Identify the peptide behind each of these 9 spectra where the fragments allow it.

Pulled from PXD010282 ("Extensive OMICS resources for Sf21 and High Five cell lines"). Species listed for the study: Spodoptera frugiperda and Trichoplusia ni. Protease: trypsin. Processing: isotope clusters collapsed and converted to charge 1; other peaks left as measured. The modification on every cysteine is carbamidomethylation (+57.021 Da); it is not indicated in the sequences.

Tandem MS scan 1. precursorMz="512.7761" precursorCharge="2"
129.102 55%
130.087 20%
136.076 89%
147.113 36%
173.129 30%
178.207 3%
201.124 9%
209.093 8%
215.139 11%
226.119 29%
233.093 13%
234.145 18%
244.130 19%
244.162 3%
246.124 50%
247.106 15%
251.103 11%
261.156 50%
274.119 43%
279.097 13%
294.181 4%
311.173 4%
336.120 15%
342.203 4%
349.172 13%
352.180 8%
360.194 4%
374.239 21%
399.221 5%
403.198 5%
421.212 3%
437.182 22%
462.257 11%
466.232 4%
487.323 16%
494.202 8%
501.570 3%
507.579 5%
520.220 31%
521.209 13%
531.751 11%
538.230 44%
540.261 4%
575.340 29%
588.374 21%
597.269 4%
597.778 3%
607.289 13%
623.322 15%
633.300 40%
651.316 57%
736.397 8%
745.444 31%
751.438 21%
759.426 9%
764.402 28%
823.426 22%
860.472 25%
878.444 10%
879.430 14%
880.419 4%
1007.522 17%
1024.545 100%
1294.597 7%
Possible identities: unassigned
Neutral mass: 1023.538 Da

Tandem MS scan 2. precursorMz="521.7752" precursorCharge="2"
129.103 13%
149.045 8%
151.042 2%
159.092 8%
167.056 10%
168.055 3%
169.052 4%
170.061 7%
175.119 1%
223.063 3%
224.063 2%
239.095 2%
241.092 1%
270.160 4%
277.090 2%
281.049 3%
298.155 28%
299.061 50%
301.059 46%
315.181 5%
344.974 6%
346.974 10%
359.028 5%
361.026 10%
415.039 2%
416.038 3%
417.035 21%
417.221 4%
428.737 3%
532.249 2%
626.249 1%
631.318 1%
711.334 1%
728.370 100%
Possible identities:
1. WKPVDQNR - 0.98
Mods: none | Calculated mass: 1041.5356 Da | Neutral mass: 1041.536 Da
Assignments:
- y1, 175.119
- y3, 417.221
- y4, 532.249
- y5, 631.318
- y6, 728.370
- y7(2+), 428.737
- b2, 315.181
- b2-NH3, 298.155
- Imm-W, 159.092

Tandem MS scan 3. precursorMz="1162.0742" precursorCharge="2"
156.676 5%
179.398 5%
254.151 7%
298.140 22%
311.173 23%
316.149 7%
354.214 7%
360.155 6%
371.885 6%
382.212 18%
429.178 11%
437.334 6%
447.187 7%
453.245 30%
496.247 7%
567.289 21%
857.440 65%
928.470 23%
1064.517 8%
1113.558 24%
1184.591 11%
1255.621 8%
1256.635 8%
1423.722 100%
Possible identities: not identified
Neutral mass: 2322.134 Da

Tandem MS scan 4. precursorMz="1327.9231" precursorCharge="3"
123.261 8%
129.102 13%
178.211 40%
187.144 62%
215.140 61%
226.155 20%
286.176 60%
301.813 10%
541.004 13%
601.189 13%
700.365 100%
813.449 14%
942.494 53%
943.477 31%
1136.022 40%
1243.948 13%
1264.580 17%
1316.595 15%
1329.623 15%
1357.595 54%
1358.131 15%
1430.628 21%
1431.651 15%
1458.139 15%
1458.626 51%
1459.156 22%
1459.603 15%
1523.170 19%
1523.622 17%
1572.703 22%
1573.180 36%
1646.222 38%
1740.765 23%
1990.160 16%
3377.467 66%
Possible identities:
1. TLAAM[Oxidation]TSFVESDGEGAEPKPSVSEDDEEDELPARDEL - 0.60
Neutral mass: 3980.747 Da
Assignments:
- y6, 700.365
- y7, 813.449
- y8, 942.494
- y12, 1430.628
- y27(2+), 1458.139
- y31, 3377.467
- b2, 215.140
- b3, 286.176
- a2, 187.144
- int(PK), 226.155

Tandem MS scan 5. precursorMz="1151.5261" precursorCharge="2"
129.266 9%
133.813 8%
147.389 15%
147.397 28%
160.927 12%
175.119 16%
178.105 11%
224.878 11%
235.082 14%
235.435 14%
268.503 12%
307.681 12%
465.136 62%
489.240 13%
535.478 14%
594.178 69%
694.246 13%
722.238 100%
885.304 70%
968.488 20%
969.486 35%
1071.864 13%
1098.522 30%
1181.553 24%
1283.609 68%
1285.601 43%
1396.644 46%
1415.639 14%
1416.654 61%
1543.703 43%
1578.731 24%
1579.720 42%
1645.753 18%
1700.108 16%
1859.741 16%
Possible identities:
1. EEALNTTFSQSEFTLDQGER - 0.80
Neutral mass: 2301.038 Da
Assignments:
- y1, 175.119
- y4, 489.240
- y10, 1181.553
- y12, 1396.644
- y13, 1543.703

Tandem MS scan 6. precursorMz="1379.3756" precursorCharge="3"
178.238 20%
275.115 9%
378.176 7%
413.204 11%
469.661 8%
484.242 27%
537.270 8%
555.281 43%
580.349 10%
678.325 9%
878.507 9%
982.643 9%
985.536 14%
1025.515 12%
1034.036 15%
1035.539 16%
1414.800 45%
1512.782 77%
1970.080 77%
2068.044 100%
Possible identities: not identified
Neutral mass: 4135.105 Da

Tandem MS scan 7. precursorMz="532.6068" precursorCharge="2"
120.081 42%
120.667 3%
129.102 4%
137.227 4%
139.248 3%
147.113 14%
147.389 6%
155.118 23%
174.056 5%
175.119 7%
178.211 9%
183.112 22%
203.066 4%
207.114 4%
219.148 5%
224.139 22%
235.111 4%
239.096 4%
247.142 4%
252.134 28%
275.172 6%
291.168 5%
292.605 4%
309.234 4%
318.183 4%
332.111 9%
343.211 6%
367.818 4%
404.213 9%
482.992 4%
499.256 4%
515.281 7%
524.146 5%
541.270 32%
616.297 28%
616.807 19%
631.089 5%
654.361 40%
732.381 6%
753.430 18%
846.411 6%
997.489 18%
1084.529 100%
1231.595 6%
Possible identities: no reliable match
Neutral mass: 1063.199 Da

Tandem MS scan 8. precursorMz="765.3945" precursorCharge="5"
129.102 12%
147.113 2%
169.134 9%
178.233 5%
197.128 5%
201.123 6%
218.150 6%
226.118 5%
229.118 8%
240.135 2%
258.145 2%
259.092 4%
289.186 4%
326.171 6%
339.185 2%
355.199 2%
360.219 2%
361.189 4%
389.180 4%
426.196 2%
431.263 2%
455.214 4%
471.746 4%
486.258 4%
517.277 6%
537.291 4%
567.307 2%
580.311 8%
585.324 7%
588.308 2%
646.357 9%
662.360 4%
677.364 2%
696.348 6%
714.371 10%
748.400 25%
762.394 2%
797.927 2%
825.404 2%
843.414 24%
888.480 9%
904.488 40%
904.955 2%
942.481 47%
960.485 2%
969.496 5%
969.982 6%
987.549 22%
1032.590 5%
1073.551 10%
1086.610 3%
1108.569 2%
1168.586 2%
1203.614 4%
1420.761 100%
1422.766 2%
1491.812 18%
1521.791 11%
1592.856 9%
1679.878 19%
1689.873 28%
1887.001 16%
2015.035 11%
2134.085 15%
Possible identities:
1. VEEKVEEVPEKPQPAPVEESTAPSGFKPVNYAAAAK - 0.99
Mods: none | Calculated mass: 3821.9364 Da | Neutral mass: 3821.936 Da
Assignments:
- y1, 147.113
- y2, 218.150
- y3, 289.186
- y4, 360.219
- y5, 431.263
- y9, 904.488
- y10, 1032.590
- y13(2+), 662.360
- y14, 1420.761
- y15, 1491.812
- y16, 1592.856
- y17, 1679.878
- y18(2+), 904.955
- y19(2+), 969.496
- y21, 2134.085
- b2, 229.118
- b4, 486.258
- b5, 585.324
- b6, 714.371
- b7, 843.414
- b8, 942.481
- b8(2+), 471.746
- b10, 1168.586
- b13, 1521.791
- b15, 1689.873
- b18, 2015.035
- y1-H2O, 129.102
- y19-H2O(2+), 960.485
- b5-H2O, 567.307
- b6-H2O, 696.348
- b7-H2O, 825.404
- a2, 201.123
- int(VP-CO), 169.134
- int(VP), 197.128
- int(PQ), 226.118
- int(EK-H2O), 240.135
- int(EK), 258.145
- int(EE), 259.092
- int(EVP), 326.171
- int(PEK), 355.199
- int(PSGF), 389.180
- int(EEVP), 455.214
- int(PSGFK), 517.277
- int(PEKPQ), 580.311
- int(PEKPQP), 677.364

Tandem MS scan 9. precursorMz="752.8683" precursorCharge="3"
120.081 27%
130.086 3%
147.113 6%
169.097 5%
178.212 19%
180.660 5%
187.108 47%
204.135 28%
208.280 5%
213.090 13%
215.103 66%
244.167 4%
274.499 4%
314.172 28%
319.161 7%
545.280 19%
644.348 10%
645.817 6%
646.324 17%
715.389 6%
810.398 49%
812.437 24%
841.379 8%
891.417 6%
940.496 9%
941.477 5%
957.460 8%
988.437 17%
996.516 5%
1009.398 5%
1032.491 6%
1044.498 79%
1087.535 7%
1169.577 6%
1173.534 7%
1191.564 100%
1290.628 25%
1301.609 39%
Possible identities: none found
Neutral mass: 2255.583 Da